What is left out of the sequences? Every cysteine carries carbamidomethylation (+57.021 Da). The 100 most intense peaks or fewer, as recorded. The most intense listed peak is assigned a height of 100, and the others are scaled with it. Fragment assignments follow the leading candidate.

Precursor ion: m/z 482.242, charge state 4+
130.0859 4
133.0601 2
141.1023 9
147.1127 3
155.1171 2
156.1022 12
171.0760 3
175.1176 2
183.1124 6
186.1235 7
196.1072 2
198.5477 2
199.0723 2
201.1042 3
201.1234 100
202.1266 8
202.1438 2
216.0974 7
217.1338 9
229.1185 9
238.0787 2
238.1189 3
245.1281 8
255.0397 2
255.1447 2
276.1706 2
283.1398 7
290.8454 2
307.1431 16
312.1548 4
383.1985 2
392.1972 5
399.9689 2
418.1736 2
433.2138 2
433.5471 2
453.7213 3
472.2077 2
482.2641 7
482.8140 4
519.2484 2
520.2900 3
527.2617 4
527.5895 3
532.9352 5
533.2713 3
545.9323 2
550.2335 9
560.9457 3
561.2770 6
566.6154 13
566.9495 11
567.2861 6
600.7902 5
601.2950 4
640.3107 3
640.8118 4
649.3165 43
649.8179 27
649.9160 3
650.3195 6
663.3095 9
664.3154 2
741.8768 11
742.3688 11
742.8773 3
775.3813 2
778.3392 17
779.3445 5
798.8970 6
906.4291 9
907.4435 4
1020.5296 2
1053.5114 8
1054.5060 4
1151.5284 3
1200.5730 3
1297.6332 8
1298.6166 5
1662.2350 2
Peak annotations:
147.1127  y(1)
307.1431  y(2)
550.2335  y(4)
663.3095  y(5)
778.3392  y(6)
906.4291  y(7)
453.7213  y(7)++
1053.5114  y(8)
527.2617  y(8)++
1200.5730  y(9)
600.7902  y(9)++
1297.6332  y(10)
649.3165  y(10)++
433.2138  y(10)+++
741.8768  y(12)++
798.8970  y(13)++
532.9352  y(13)+++
566.6154  y(14)+++
229.1185  b(2)
1020.5296  b(9)
130.0859  y(1)-NH3
418.1736  y(3)-H2O
640.3107  y(10)-H2O++
640.8118  y(10)-NH3++
312.1548  b(3)-H2O
201.1234  a(2)
186.1235  internal-GK
216.0974  internal-TN
217.1338  internal-PF-CO
245.1281  internal-PF
276.1706  internal-FK
392.1972  internal-PFF
472.2077  internal-DINE
520.2900  internal-KPFF
202.1266  a(2) M+1
433.5471  y(10)+++ M+1
533.2713  y(13)+++ M+1
566.9495  y(14)+++ M+1
567.2861  y(14)+++ M+2
601.2950  y(9)++ M+1
649.8179  y(10)++ M+1
650.3195  y(10)++ M+2
664.3154  y(5) M+1
779.3445  y(6) M+1
1054.5060  y(8) M+1
Potential peptides: {"DITNGKPFFKDINECK": "99%"}
Mods: only the fixed ones
Molecular formula: C85H132N22O27S
Theoretical neutral mass: 1924.9353 Da
Explained intensity: 77%
Bonds covered: 12 of 15
From protein: Fibrillin-1 (Fbn1, Q61554)
Residues: 1020-1035
Precursor neutral mass: 1924.939 Da
Stretches of unproven order: D1-I2, G5-K6, N13-E14

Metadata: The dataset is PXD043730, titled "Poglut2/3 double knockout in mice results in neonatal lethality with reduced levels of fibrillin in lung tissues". This one is from Mus musculus. Proteolysis was carried out with trypsin. Acquired on Q Exactive with HCD.